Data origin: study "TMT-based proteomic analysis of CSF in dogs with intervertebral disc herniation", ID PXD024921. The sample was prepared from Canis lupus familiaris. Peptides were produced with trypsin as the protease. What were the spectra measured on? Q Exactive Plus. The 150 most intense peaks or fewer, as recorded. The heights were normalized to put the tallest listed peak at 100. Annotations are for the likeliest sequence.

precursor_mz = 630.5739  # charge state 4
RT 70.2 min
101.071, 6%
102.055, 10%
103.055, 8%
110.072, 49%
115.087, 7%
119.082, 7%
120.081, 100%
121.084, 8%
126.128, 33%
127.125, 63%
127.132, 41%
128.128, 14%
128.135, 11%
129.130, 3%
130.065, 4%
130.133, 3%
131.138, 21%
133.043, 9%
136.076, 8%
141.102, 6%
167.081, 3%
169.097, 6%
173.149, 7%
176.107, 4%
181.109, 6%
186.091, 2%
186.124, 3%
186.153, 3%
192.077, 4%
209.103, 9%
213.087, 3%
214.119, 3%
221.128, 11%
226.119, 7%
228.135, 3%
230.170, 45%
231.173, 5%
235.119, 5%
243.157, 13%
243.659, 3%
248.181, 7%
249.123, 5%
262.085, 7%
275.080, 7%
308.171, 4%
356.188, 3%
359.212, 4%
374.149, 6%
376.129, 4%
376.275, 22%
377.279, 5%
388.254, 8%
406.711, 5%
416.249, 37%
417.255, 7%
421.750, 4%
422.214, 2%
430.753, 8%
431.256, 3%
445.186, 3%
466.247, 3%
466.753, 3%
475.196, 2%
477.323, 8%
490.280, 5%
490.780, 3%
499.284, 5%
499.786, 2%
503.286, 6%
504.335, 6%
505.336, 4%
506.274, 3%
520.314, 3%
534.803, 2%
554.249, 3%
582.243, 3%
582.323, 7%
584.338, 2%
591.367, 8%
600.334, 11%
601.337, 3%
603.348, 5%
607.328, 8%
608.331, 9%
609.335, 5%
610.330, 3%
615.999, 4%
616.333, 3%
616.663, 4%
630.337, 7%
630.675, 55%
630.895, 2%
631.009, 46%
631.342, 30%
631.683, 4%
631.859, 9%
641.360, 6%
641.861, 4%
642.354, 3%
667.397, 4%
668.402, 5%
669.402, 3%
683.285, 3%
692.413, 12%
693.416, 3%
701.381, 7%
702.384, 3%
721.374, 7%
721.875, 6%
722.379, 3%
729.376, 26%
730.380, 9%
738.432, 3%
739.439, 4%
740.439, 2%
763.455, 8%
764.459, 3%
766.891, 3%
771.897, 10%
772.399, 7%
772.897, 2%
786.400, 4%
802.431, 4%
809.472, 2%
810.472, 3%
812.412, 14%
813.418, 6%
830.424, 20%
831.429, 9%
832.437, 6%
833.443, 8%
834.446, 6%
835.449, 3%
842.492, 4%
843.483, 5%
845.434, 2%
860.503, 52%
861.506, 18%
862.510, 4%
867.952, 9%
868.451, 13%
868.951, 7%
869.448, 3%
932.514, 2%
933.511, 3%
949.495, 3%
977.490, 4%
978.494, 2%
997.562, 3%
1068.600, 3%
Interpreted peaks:
ion	m/z
y1	376.275
y2	477.323
y3	591.367
y4	692.413
y5	763.455
y6	860.503
y6^2	430.753
y7	997.562
y7^2	499.284
y8	1068.600
y8^2	534.803
y9^2	584.338
y10^2	641.360
y11^2	721.374
y12^2	771.897
y13^2	845.434
b1	416.249
b3	600.334
b4	729.376
b5	830.424
b6	977.490
y6-H2O	842.492
y6-NH3	843.483
y6-H2O^2	421.750
y7-H2O^2	490.280
b3-H2O	582.323
b5-H2O	812.412
a1	388.254
a4	701.381
a5	802.431
a6	949.495
int(PA-CO)	141.102
int(PA)	169.097
int(AH-CO)	181.109
int(NV-CO)	186.124
int(AH)	209.103
int(NV)	214.119
int(TF-CO)	221.128
int(HP)	235.119
int(TF)	249.123
int(TC(+57.02))	262.085
int(C(+57.02)N)	275.080
int(VAH)	308.171
int(C(+57.02)NV)	374.149
int(TC(+57.02)N)	376.129
int(NVAH)	422.214
int(C(+57.02)NVA)	445.186
int(TC(+57.02)NV)	475.196
imm. E	102.055
imm. H	110.072
imm. F	120.081
imm. C(cam)	133.043
intact tag	230.170
reporter ion	126.128
reporter ion	127.125
reporter ion	127.132
reporter ion	128.128
reporter ion	128.135
reporter ion	129.130
reporter ion	130.133
reporter ion	131.138
imm. F iso1	121.084
intact tag iso1	231.173
y1 iso1	377.279
b1 iso1	417.255
y6^2 iso1	431.256
y7-H2O^2 iso1	490.780
y7^2 iso1	499.786
b3 iso1	601.337
y10^2 iso1	641.861
y4 iso1	693.416
a4 iso1	702.384
y11^2 iso1	721.875
y11^2 iso2	722.379
b4 iso1	730.380
y5 iso1	764.459
y12^2 iso1	772.399
y12^2 iso2	772.897
b5-H2O iso1	813.418
b5 iso1	831.429
b5 iso2	832.437
y6 iso1	861.506
y6 iso2	862.510
b6 iso1	978.494
Candidate sequences:
* (+229.16)-WPSETFTC(+57.02)NVAHPATNTK(+229.16) - 0.99
Modifications: a TMT 6/10/11-plex tag on the N-terminus, carbamidomethylation on C8 and a TMT 6/10/11-plex tag on K18 | Calculated monoisotopic mass: 2518.2680 Da | Precursor error: -0.6 ppm | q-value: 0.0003 | Measured neutral mass: 2518.266 Da | Residues whose order the peaks leave open: P2-S3